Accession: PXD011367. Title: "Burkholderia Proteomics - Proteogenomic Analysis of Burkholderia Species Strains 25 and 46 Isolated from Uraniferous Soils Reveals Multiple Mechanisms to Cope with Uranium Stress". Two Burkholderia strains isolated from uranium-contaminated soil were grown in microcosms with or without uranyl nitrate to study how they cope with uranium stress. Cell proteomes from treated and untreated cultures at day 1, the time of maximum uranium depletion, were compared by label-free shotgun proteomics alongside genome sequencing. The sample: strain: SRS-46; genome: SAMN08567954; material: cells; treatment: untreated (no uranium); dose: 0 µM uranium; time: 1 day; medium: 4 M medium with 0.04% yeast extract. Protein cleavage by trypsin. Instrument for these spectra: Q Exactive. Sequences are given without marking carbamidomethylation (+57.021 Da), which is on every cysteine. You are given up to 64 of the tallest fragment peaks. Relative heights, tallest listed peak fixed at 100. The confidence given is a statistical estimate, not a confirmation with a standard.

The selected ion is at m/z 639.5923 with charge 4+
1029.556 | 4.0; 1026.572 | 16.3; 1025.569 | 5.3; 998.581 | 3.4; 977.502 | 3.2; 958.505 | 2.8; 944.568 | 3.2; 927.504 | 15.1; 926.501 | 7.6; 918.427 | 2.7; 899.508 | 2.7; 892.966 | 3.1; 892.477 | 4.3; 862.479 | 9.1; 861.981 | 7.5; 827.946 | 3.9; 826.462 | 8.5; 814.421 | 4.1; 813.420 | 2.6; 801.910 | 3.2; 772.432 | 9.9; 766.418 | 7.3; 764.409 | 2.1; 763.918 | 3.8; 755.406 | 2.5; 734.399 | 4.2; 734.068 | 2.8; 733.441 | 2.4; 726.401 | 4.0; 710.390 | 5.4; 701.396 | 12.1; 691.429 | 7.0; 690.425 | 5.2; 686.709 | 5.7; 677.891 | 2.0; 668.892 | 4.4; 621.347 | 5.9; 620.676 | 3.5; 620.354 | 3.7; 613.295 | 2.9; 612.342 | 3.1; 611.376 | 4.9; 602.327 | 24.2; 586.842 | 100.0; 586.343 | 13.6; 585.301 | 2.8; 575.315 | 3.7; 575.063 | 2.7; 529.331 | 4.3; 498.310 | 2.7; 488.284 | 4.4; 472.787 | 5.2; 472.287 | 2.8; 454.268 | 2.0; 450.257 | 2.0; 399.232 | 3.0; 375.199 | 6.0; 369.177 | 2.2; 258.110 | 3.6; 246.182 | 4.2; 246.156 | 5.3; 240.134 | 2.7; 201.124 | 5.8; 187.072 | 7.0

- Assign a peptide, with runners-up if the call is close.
  RIEVGKENTTIIDGAGEAVNIEAR
Match probability: 0.99
Other contenders: none

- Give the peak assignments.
  246.156 [y2 +AR]; 375.199 [y3 +E]; 488.284 [y4 +I]; 602.327 [y5 +N]; 701.396 [y6 +V]; 772.432 [y7 +A]; 958.505 [y9 +GE]; 399.232 [b3 +RIE]; 498.310 [b4 +V]; 926.501 [b8]; 621.347 [b11 2+ +TTI]; 677.891 [b12 2+ +I]; 763.918 [b14 2+ +DG]; 827.946 [b16 2+ +AG]; 892.477 [b17 2+ +E]; 585.301 [y5-NH3]; 755.406 [y7-NH3]; 612.342 [b11-H2O 2+]; 668.892 [b12-H2O 2+]; 726.401 [b13-H2O 2+]; 258.110 [internal-AGE]

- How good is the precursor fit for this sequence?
  By calculation the m/z is 639.5910, which means an error of +2.0 ppm.